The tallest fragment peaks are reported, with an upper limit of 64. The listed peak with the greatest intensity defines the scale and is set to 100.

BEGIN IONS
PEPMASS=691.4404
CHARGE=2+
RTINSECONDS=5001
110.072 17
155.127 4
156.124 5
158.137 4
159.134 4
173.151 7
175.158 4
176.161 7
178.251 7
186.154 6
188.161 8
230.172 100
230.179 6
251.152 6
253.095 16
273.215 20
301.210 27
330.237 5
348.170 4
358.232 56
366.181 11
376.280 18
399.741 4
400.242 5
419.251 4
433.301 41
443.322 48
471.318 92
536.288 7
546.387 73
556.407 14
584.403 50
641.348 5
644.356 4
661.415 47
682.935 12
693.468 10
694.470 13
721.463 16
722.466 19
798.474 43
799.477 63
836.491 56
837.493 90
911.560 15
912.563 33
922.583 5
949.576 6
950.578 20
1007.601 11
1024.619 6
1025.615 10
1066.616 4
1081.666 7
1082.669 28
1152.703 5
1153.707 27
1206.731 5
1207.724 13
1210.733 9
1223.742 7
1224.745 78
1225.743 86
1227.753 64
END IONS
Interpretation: (tmt)-AGLLHDLGK(tmt) - 0.80; (tmt)-AGLLHDIGK(tmt) - 0.15
Leucine and isoleucine cannot be told apart here.
Annotated peaks under the best match: {"y1": 376.280, "y2": 433.301, "y3": 546.387, "y4": 661.415, "y5": 798.474, "y5²⁺": 399.741, "y6": 911.560, "y8": 1081.666, "b1": 301.210, "b2": 358.232, "b3": 471.318, "b4": 584.403, "b5": 721.463, "b6": 836.491, "b7": 949.576, "a1": 273.215, "a2": 330.237, "a3": 443.322, "a4": 556.407, "a5": 693.468, "int. LH": 251.152, "int. HD": 253.095, "int. LHD": 366.181, "immonium H": 110.072, "whole tag": 230.172}

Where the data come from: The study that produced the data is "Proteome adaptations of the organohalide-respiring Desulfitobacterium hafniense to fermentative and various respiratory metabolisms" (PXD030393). organism=Desulfitobacterium hafniense DCB-2. Conditions of this sample: strain: DCB-2; material: cells; extract: OFF-Gel peptide fraction; fraction: 09. Protease for the digest: trypsin. For these measurements the instrument was Orbitrap Fusion Lumos and fragmentation was done by HCD.